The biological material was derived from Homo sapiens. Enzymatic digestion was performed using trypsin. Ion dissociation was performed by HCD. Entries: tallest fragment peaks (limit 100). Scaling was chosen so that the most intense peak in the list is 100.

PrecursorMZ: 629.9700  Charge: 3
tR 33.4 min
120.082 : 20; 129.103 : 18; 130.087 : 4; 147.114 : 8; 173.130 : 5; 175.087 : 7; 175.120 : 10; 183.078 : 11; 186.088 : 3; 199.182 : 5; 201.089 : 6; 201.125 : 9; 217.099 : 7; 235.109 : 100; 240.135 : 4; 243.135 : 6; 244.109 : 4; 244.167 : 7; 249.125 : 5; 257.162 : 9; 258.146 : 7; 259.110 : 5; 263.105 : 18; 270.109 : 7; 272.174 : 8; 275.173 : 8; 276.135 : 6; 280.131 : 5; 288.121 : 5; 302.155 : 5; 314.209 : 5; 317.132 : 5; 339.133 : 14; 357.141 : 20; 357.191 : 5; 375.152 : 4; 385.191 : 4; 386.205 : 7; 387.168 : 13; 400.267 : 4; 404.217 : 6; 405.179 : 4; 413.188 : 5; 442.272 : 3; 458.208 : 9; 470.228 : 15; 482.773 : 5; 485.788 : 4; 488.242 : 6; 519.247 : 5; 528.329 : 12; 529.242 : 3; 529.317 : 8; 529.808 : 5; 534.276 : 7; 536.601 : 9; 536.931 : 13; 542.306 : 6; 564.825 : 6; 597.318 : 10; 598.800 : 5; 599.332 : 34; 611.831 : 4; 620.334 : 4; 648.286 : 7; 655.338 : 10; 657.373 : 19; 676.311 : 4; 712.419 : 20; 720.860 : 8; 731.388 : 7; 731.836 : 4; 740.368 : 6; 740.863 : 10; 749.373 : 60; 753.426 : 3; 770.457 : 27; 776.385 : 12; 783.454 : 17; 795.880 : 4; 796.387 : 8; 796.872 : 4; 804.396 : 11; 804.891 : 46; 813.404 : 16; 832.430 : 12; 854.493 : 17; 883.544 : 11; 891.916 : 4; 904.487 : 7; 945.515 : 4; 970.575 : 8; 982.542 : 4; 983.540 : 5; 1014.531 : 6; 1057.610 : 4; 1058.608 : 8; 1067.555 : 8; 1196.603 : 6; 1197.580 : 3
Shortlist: {"DFQGMLEYKKEDEQK": 0.99}
Modifications: none
Theoretical neutral mass: 1886.8720 Da
Precursor mass error: +8.5 ppm
Cleavages seen: 13 of 14
Taxon: Homo sapiens
Residues whose order the peaks leave open: D1-F2
Peaks accounted for: {"120.082": "immonium F", "129.103": "y1-H2O", "130.087": "y1-NH3", "147.114": "y1", "186.088": "int(QG)", "235.109": "a2", "243.135": "int(LE)", "257.162": "y2-H2O", "258.146": "y2-NH3", "263.105": "b2", "275.173": "y2", "276.135": "int(FQ)", "302.155": "int(GML)", "317.132": "int(QGM)", "386.205": "y3-H2O", "404.217": "y3", "519.247": "y4", "534.276": "y8^2+", "598.800": "y9^2+", "648.286": "y5", "655.338": "y10^2+", "720.860": "y11^2+", "740.368": "y12-H2O^2+", "740.863": "y12-NH3^2+", "749.373": "y12^2+", "776.385": "y6", "804.396": "y13-H2O^2+", "804.891": "y13-NH3^2+", "813.404": "y13^2+", "904.487": "y7", "1067.555": "y8", "1196.603": "y9"}